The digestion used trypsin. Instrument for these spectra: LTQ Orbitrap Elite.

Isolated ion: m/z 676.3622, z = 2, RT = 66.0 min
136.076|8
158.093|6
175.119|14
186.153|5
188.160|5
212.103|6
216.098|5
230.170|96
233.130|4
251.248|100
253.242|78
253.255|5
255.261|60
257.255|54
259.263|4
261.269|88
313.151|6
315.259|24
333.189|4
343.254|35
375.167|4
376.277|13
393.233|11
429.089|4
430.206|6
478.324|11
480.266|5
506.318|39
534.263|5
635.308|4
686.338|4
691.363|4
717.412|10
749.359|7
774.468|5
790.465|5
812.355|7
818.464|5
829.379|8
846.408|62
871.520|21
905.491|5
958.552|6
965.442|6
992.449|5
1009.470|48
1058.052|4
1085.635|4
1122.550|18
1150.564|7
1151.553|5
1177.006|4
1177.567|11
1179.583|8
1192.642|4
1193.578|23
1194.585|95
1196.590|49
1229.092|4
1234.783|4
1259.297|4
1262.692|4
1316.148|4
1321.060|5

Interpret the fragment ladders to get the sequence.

Since the precursor at m/z 676.3622 has charge 2+, its neutral mass is 1350.710 Da.

y ladder as read from the C-terminus, with water plus a proton (19.018) as the base:
y1 175.119: +156.101 = R
y3 333.189: +158.070 = a gap consistent with A + S, or G + T
y5 534.263: +201.074 = a gap consistent with N + S
y6 635.308: +101.045 = T
y7 749.359: +114.051 = N
y8 846.408: +97.049 = P
y9 1009.470: +163.062 = Y
Last y -> MH+ (whole peptide): 342.25 = L/I with the terminal +229.16

The b series goes from the N-terminus, and its starting value is a proton (1.007):
b1 343.254: +342.247 = L/I with the terminal +229.16
b2 506.318: +163.064 = Y
b4 717.412: +211.094 = a gap consistent with N + P
b5 818.464: +101.052 = T
b6 905.491: +87.027 = S

Joining the ladders at b 905.491 and y 333.189: 114.04 = N

Combined: [+229.1629]-LYPNTSN<158.070>R. These steps give only the mass of each gap. L is written for L/I.

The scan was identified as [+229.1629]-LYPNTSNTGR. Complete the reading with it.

158.070 Da is TG, whose residues add up to 158.069.
Total: 1350.709 Da calculated, 1350.710 Da from the precursor.

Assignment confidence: 99%
Interpreted peaks: {"136.076": "imm(Y)", "158.093": "y1-NH3", "175.119": "y1", "230.170": "whole tag", "313.151": "int. PNT", "315.259": "a1", "333.189": "y3", "343.254": "b1", "375.167": "int. YPN", "430.206": "y4-NH3", "478.324": "a2", "506.318": "b2", "534.263": "y5", "635.308": "y6", "717.412": "b4", "749.359": "y7", "790.465": "a5", "818.464": "b5", "829.379": "y8-NH3", "846.408": "y8", "905.491": "b6", "992.449": "y9-NH3", "1009.470": "y9"}